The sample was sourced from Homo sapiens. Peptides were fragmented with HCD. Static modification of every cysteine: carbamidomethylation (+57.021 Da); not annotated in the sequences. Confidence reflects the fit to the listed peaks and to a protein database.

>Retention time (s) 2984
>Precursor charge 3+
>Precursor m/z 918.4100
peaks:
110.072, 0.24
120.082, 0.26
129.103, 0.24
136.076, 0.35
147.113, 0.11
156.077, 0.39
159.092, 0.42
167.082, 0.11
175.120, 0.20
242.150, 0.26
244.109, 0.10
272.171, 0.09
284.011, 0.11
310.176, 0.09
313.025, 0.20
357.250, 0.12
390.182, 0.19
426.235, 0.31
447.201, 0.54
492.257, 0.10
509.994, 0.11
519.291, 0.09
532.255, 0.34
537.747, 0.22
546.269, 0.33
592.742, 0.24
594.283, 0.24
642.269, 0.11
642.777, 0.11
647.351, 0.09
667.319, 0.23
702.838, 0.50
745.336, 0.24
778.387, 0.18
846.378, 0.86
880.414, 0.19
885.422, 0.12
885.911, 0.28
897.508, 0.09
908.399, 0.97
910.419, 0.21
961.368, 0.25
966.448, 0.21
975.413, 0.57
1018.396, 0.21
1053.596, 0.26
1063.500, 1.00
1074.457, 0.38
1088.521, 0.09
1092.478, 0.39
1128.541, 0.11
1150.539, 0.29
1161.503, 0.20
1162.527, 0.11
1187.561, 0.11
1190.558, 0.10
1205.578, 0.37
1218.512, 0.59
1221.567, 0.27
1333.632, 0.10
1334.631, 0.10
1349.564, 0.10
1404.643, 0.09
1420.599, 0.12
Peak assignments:
m/z 110.07: imm H
m/z 120.08: imm F
m/z 136.08: imm Y
m/z 156.08: y1
m/z 159.09: imm W
m/z 242.15: LQ internal
m/z 244.11: GW internal
m/z 390.18: y3
m/z 426.24: PSLQ internal
m/z 447.20: y4
m/z 537.75: b10-H2O^2
m/z 546.27: y5
m/z 594.28: b11-H2O^2
m/z 667.32: b12^2
m/z 702.84: b13^2
m/z 745.34: b7
m/z 846.38: y8
m/z 908.40: b8
m/z 975.41: y9
m/z 1092.48: b10
m/z 1161.50: y10
m/z 1187.56: b11-H2O
m/z 1205.58: b11
m/z 1218.51: y11
m/z 1333.63: b12
m/z 1334.63: b12 iso1
m/z 1349.56: y12
m/z 1420.60: y13
Peptide call: KGELSDDYPSLQAMGWEGNEVGSFH, secure
Elemental formula: C120H173N31O42S | Mass error: +0.2 ppm | Share of listed intensity explained: 57% | Bond coverage: 14 of 24 | From protein: Beta-crystallin A4 (CRYBA4, P53673) | Protein positions: 119-143 | Organism: Homo sapiens